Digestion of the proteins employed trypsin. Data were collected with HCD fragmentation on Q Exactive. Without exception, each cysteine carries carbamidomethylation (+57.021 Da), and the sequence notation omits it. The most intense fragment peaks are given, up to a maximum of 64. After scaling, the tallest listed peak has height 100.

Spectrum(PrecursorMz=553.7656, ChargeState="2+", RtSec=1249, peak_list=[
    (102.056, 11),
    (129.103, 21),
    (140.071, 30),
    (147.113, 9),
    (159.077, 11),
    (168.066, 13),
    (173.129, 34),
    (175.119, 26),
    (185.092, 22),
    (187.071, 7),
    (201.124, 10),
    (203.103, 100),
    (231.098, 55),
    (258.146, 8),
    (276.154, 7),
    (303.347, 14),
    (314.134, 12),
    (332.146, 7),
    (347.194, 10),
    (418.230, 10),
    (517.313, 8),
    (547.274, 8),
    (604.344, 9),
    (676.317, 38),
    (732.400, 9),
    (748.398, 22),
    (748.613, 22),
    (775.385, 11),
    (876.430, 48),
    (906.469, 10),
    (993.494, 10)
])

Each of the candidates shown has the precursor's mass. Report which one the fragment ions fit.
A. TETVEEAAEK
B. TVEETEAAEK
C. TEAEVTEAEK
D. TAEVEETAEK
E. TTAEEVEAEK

Best fit: A
Matched fragment ions of the b and y series: 10 for A, 6 for B, 5 for C, 3 for D and 4 for E.

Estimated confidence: almost certain, 99%
Peak labels:
147.113 → y1
276.154 → y2
347.194 → y3
418.230 → y4
547.274 → y5
676.317 → y6
775.385 → y7
876.430 → y8
231.098 → b2
332.146 → b3
129.103 → y1-18
258.146 → y2-18
314.134 → b3-18
203.103 → a2
173.129 → int(TV-28)
201.124 → int(TV)
102.056 → E immonium